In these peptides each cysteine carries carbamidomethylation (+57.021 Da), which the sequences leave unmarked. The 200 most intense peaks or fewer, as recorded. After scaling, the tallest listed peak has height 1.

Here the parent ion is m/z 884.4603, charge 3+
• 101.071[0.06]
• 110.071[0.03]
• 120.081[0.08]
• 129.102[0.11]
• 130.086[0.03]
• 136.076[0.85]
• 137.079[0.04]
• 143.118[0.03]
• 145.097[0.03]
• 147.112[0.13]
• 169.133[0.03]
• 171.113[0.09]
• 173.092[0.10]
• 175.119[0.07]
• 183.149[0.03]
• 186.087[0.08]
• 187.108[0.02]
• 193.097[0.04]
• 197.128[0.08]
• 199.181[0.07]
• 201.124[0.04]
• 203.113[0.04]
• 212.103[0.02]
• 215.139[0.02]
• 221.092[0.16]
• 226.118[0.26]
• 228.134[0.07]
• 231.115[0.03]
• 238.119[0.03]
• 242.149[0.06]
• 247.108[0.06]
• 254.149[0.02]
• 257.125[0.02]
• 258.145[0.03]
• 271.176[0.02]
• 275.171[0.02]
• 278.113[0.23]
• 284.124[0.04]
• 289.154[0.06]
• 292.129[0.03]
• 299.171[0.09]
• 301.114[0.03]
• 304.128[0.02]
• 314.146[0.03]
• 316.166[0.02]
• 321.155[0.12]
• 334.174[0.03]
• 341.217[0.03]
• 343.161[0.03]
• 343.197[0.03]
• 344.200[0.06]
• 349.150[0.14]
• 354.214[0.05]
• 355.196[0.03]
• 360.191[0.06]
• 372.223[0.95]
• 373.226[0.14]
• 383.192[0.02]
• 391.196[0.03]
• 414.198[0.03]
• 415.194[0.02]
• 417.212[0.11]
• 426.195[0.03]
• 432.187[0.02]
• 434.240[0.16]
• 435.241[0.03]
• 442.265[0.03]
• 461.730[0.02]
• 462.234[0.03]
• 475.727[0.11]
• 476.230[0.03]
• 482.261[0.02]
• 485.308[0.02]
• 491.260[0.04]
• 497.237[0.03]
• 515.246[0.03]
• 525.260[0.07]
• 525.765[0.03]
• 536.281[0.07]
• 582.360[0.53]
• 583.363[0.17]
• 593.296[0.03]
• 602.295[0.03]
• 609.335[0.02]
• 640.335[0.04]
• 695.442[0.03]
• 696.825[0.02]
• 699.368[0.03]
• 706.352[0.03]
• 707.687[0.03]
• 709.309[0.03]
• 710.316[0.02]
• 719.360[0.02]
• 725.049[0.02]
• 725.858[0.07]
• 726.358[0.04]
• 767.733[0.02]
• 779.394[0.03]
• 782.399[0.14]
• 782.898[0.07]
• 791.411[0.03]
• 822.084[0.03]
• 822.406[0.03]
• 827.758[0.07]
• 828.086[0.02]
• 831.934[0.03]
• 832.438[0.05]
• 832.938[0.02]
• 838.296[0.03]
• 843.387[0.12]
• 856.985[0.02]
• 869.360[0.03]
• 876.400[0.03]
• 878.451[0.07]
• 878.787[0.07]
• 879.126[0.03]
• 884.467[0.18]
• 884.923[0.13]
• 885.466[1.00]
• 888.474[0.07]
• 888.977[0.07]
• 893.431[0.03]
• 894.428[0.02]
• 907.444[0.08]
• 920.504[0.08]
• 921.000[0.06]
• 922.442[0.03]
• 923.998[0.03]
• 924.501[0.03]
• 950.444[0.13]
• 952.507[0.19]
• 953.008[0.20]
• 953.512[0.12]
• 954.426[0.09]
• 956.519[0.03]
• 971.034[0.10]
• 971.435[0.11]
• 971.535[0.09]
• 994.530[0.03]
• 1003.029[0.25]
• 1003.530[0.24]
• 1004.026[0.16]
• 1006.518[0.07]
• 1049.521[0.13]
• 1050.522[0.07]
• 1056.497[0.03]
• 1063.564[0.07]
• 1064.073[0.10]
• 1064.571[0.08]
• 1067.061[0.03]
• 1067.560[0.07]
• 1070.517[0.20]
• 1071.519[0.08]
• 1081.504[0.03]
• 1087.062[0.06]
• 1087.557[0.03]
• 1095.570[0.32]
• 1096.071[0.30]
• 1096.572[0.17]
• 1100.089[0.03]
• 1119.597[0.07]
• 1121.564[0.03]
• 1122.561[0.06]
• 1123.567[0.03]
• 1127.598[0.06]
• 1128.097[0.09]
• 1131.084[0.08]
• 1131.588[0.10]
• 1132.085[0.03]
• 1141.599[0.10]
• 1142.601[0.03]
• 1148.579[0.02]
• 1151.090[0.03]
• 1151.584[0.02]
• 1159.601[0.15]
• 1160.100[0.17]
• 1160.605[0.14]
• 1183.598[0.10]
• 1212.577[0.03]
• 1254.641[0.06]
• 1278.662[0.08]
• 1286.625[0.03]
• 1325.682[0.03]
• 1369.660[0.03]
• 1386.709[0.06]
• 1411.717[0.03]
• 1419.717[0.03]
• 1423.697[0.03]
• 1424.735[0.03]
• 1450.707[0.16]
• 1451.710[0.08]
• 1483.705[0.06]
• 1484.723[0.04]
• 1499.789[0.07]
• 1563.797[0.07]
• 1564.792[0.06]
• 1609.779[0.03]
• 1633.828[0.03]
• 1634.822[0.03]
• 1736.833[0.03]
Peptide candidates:
1. LGYGAGQTGALVIGDHGQNM[+15.9949]IPLPQK, confident
Molecular formula: C116H187N33O36S
Explained intensity: 62%
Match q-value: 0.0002
Observed mass: 2650.359 Da
Peak identities: 101.071: Q immonium | 110.071: H immonium | 129.102: y1-H2O | 130.086: y1-NH3 | 136.076: Y immonium | 137.079: Y immonium isotope | 143.118: a2 | 147.112: y1 | 171.113: b2 | 186.087: internal GQ | 193.097: internal GY-CO | 221.092: internal GY | 226.118: internal PQ | 242.149: internal GAL | 257.125: internal AGQ | 258.145: y2-NH3 | 275.171: y2 | 278.113: internal GYG | 292.129: internal YGA | 314.146: internal GAGQ | 316.166: b3-H2O | 334.174: b3 | 341.217: internal GALV | 343.197: internal TGAL | 349.150: internal GYGA | 354.214: y3-H2O | 355.196: y3-NH3 | 372.223: y3 | 373.226: y3 isotope | 391.196: b4 | 434.240: a5 | 435.241: a5 isotope | 462.234: b5 | 485.308: y4 | 582.360: y5 | 583.363: y5 isotope | 695.442: y6 | 725.858: y13++ | 726.358: y13++ isotope | 782.399: y14++ | 782.898: y14++ isotope | 827.758: y24+++ | 828.086: y24+++ isotope | 831.934: y15++ | 832.438: y15++ isotope | 832.938: y15++ 2nd isotope | 878.451: parent-H2O+++ | 878.787: parent-H2O+++ isotope | 879.126: parent-H2O+++ 2nd isotope | 888.474: y16++ | 888.977: y16++ isotope | 920.504: y18-CH4SO++ | 921.000: y18-CH4SO++ isotope | 923.998: y17++ | 924.501: y17++ isotope | 952.507: y18++ | 953.008: y18++ isotope | 953.512: y18++ 2nd isotope | 956.519: y8 | 971.034: y19-CH4SO++ | 971.535: y19-CH4SO++ isotope | 1003.029: y19++ | 1003.530: y19++ isotope | 1004.026: y19++ 2nd isotope | 1063.564: y21-CH4SO++ | 1064.073: y21-CH4SO++ isotope | 1064.571: y21-CH4SO++ 2nd isotope | 1067.061: y20++ | 1067.560: y9-NH3 | 1087.062: y21-NH3++ | 1087.557: y21-NH3++ isotope | 1095.570: y21++ | 1096.071: y21++ isotope | 1096.572: y21++ 2nd isotope | 1127.598: y23-CH4SO++ | 1128.097: y23-CH4SO++ isotope | 1131.084: y22++ | 1131.588: y22++ isotope | 1132.085: y22++ 2nd isotope | 1141.599: y10 | 1142.601: y10 isotope | 1151.090: y23-NH3++ | 1151.584: y23-NH3++ isotope | 1159.601: y23++ | 1160.100: y23++ isotope | 1160.605: y23++ 2nd isotope | 1278.662: y11 | 1386.709: y13-CH4SO | 1450.707: y13 | 1451.710: y13 isotope | 1499.789: y14-CH4SO | 1563.797: y14 | 1564.792: y14 isotope

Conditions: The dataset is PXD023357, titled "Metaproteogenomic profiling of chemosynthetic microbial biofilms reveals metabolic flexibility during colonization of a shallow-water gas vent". Sample details: organism: microbial mat metagenome (Epsilon- and Gammaproteobacteria); material: filamentous microbial biofilm; setting: shallow-water marine gas vent, about 3 m depth; extract: total protein, Laemmli buffer and urea, in-gel trypsin digest; method: label-free nanoLC-MS/MS, C18, Q Exactive HF, data-dependent acquisition. Protein digestion was performed with trypsin.